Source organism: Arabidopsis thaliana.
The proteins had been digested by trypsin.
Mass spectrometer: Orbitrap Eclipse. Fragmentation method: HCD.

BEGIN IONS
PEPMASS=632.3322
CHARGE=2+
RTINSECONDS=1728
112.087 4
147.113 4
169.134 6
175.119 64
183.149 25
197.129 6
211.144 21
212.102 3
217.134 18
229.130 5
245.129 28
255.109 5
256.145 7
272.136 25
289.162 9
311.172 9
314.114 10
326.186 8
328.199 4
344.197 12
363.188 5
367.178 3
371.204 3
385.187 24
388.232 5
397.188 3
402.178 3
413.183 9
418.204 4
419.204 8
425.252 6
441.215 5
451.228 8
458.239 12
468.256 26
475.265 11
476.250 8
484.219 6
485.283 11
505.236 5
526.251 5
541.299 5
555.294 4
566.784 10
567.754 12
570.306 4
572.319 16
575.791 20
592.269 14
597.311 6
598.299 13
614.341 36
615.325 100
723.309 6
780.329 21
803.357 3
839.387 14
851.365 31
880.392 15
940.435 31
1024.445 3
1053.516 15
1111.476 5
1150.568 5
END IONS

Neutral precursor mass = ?
By the relation M = (m/z − 1.00728) × 2, M is 1262.650 Da.

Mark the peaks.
{"147.11": "y1 +K", "363.19": "y3 +SE", "526.25": "y4 +Y", "839.39": "y7 +GQQ", "940.44": "y8 +T", "1053.52": "y9 +L", "1150.57": "y10 +P", "575.79": "y10²⁺", "211.14": "b2 +LP", "566.78": "y10-H2O²⁺", "183.15": "a2"}

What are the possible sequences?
{"LPLTGQQYSEK": 0.99}

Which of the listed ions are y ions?
y1, y3, y4, y7, y8, y9 and y10.